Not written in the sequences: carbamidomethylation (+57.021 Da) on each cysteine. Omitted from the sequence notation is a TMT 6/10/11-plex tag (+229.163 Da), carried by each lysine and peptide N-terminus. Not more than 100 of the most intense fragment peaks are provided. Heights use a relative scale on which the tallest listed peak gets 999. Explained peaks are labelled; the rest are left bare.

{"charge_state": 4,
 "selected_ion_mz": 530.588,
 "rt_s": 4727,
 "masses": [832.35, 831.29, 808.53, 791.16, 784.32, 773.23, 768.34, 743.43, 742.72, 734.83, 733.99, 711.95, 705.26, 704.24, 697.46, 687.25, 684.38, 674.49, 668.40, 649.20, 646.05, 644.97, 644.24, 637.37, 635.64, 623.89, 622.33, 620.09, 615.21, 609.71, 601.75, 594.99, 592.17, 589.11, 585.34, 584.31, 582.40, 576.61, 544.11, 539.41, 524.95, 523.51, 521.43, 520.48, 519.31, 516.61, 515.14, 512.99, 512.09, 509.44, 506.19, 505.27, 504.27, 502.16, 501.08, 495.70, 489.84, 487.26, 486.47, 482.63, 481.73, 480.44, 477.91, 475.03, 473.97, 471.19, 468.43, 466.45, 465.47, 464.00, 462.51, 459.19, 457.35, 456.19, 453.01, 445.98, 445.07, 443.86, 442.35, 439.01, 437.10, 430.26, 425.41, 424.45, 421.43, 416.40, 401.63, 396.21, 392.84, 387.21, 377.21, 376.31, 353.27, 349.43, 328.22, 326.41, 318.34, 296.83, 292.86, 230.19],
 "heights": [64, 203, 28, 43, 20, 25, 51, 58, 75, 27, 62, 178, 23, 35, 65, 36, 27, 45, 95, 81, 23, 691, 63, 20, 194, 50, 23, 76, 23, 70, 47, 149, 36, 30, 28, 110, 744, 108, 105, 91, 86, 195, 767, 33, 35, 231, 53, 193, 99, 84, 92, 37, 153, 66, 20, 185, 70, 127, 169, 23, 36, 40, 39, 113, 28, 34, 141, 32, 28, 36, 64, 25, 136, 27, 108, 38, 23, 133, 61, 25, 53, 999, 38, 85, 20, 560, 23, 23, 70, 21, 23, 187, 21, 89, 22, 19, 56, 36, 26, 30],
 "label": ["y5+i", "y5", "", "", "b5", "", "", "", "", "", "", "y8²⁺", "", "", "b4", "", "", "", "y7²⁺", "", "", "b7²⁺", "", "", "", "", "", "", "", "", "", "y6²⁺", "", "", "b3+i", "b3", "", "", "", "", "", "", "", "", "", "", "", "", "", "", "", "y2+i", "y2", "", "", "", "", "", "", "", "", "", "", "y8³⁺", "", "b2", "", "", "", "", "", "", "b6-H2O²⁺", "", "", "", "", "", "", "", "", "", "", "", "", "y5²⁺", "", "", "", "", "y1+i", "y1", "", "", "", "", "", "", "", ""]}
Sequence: QLLLSFKPVMQK (almost certain)
Elemental formula: C91[13C]12H174N19[15N]3O22S
Theoretical neutral mass: 2118.3207 Da
Bonds covered: 8 of 11
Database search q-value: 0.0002
From protein: Eukaryotic translation initiation factor 4 gamma 2 (Eif4g2, Q62448)
Species: Mus musculus
Neutral mass: 2118.323 Da
Order taken from the database: Q1-L2, P8-M10

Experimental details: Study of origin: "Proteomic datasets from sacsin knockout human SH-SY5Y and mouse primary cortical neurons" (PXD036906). Sampled organism(s): Mus musculus. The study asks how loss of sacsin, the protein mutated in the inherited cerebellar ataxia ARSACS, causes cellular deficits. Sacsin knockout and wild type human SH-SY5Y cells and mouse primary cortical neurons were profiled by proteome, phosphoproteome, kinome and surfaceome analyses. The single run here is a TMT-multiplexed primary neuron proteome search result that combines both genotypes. The proteins had been digested by trypsin. Fragmented by CID. The fragment scans are low resolution (about ±0.5 m/z).